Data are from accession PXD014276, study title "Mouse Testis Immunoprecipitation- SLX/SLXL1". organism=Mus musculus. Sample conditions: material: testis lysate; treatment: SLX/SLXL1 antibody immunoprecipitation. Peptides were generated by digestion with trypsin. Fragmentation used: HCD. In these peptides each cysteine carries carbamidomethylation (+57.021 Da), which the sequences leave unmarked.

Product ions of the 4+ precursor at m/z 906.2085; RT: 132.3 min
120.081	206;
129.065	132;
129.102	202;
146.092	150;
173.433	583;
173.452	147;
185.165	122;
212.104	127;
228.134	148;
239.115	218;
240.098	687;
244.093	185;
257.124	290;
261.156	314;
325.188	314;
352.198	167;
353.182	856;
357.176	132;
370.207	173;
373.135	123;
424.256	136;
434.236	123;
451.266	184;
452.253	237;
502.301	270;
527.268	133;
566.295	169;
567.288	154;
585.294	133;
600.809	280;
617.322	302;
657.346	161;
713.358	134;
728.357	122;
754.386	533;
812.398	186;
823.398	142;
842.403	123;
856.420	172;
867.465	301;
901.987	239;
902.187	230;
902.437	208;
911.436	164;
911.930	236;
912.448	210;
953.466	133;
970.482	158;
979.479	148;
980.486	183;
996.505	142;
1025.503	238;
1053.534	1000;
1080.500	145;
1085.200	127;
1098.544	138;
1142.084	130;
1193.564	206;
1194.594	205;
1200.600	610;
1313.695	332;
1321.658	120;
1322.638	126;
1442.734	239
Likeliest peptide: QQLVDQEQELQKEQDLNLELFGEIHDLQNK
Reliability: highly likely
Close rivals: nothing close
Theoretical neutral mass: 3620.7958 Da
Bond coverage: 13 of 29
From protein: CDK5 regulatory subunit-associated protein 2 (Cdk5rap2, Q8K389)
Residues: 1209-1238
Species: Mus musculus
Order taken from the database: V4-Q11, K12-L18, L27-Q28, N29-K30
Peak labels:
261.156,y2
502.301,y4
617.322,y5
754.386,y6
867.465,y7
434.236,y7++
996.505,y8
1053.534,y9
527.268,y9++
1200.600,y10
600.809,y10++
1313.695,y11
657.346,y11++
1442.734,y12
1142.084,y19++
257.124,b2
370.207,b3
129.102,y1-H2O
979.479,y8-NH3
713.358,y12-NH3++
239.115,b2-H2O
240.098,b2-NH3
352.198,b3-H2O
353.182,b3-NH3
451.266,b4-H2O
452.253,b4-NH3
566.295,b5-H2O
567.288,b5-NH3
823.398,b7-H2O
1080.500,b9-H2O
1193.564,b10-H2O
1321.658,b11-H2O
1322.638,b11-NH3
911.436,b15-H2O++
911.930,b15-NH3++
1025.503,b17-NH3++
228.134,int(LN)
244.093,int(DQ)
357.176,int(QDL)
373.135,int(DQE)
120.081,imm(F)